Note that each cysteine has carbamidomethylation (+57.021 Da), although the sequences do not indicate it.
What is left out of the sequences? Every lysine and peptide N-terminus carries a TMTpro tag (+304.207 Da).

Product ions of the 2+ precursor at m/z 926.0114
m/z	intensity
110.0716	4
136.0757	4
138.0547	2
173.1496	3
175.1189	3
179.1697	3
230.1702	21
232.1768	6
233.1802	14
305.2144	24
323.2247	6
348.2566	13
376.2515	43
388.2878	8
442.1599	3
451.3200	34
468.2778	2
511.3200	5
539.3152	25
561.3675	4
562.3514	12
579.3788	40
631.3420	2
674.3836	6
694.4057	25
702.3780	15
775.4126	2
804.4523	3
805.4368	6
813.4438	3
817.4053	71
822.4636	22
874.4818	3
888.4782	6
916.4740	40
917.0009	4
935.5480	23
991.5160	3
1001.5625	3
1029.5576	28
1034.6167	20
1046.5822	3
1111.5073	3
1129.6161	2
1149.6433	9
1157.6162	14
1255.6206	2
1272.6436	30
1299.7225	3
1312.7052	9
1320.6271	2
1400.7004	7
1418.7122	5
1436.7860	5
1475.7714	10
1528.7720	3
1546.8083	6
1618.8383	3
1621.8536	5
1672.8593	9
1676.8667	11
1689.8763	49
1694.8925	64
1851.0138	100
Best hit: AYYDVLQDQK, 0.99
Elemental formula: C72[13C]14H133N15[15N]4O25; Precursor mass error: +0.6 ppm; Matched intensity: 73%; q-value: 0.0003; From protein: 26S proteasome non-ATPase regulatory subunit 9 (PSMD9, A0A9F2NVF7); Species: Python bivittatus; Residues the ladder does not order: none
Peak annotations: 136.08 is imm. Y, 305.21 is intact tag, 348.26 is a1, 376.25 is b1, 442.16 is int. YYD, 451.32 is y1, 468.28 is y5++, 511.32 is a2, 539.32 is b2, 561.37 is y2-H2O, 562.35 is y2-NH3, 579.38 is y2, 674.38 is a3, 694.41 is y3, 702.38 is b3, 804.45 is y4-H2O, 805.44 is y4-NH3, 817.41 is b4, 822.46 is y4, 888.48 is a5, 916.47 is b5, 917.00 is precursor-H2O++, 935.55 is y5, 1001.56 is a6, 1029.56 is b6, 1034.62 is y6, 1129.62 is a7, 1149.64 is y7, 1157.62 is b7, 1255.62 is b8-NH3, 1272.64 is b8, 1312.71 is y8, 1400.70 is b9, 1475.77 is y9, 1851.01 is precursor

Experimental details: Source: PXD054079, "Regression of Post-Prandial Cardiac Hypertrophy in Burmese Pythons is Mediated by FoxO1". Species of origin: Python bivittatus. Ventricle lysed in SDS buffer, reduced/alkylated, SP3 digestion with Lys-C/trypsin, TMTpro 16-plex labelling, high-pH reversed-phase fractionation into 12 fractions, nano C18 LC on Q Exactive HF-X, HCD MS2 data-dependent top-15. Experimental condition: material: heart ventricle tissue; mixed: pooled feeding timepoints (TMT multiplex). The proteins underwent trypsin digestion. Mass spectrometer: Q Exactive HF-X. Fragment m/z values are singly charged equivalents where a charge could be assigned, and as recorded otherwise.